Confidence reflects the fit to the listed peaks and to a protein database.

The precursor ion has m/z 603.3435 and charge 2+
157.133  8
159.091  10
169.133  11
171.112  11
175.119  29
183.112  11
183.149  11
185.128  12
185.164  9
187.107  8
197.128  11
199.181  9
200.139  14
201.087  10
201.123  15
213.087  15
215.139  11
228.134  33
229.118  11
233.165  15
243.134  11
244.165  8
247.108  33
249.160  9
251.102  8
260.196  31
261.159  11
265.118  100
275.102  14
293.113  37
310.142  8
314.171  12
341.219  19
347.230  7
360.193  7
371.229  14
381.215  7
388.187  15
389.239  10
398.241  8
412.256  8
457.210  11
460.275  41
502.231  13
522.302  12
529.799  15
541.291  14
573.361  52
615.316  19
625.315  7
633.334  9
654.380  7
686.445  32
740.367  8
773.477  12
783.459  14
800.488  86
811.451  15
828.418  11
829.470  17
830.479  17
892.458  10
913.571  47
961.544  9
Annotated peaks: y2 at 260.196 | y3 at 389.239 | y4 at 460.275 | y5 at 573.361 | y6 at 686.445 | y7 at 800.488 | y8 at 913.571 | b2 at 293.113 | y3-H2O at 371.229 | y7-NH3 at 783.459 | b2-H2O at 275.102 | b3-H2O at 388.187 | b4-H2O at 502.231 | b5-H2O at 615.316 | a2 at 265.118 | int(LA-CO) at 157.133 | int(LA) at 185.128 | int(IN-CO) at 200.139 | int(AE) at 201.087 | int(EL-CO) at 215.139 | int(IN) at 228.134 | int(EL) at 243.134 | int(LAE) at 314.171 | int(INL) at 341.219 | int(NLLA) at 412.256
Leading candidate: EYINLLAELK [confident, 99%]
Modifications: none
Error: +1.7 ppm
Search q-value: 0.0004
Source protein: MEMO1 family protein aq_1336 (aq_1336, O67355)
Residues: 302-311
Organism: Aquifex aeolicus

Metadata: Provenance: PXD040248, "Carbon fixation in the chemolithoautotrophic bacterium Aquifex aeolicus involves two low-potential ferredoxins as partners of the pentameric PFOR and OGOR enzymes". This sample is of Aquifex aeolicus origin. Conditions of this sample: strain: VF5; material: cells; medium: SME mineral medium with thiosulfate under H2/CO2; time: late exponential phase; extract: total protein extract (5% SDS), S-Trap digestion. The protein sample was treated with trypsin for digestion. Instrument: Q Exactive (fragmentation by HCD).